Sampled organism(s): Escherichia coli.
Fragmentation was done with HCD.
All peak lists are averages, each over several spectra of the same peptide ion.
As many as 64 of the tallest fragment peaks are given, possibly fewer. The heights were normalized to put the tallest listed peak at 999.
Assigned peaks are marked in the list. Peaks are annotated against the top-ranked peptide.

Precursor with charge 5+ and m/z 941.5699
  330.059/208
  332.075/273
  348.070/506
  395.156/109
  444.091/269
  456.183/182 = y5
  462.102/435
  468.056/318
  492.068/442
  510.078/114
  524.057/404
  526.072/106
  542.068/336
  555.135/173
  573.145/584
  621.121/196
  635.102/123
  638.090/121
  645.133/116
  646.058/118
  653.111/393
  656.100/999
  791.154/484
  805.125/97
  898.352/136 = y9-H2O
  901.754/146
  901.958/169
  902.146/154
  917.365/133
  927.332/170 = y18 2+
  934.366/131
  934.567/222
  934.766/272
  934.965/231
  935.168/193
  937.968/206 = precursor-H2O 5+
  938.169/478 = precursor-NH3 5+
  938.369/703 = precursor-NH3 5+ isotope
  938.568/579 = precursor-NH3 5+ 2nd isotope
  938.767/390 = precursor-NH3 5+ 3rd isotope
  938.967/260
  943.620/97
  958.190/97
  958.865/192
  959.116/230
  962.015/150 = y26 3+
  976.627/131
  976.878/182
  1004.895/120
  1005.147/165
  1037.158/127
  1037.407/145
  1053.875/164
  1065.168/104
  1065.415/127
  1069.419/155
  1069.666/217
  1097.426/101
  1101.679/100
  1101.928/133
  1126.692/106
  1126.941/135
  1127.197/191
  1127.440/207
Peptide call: EATEEELAHGHVHGAHDHHHDHDHDGC[+57.0215]C[+57.0215]GGHGHDHGHEHGGEG (prob. 0.60) or something unlisted (prob. 0.40)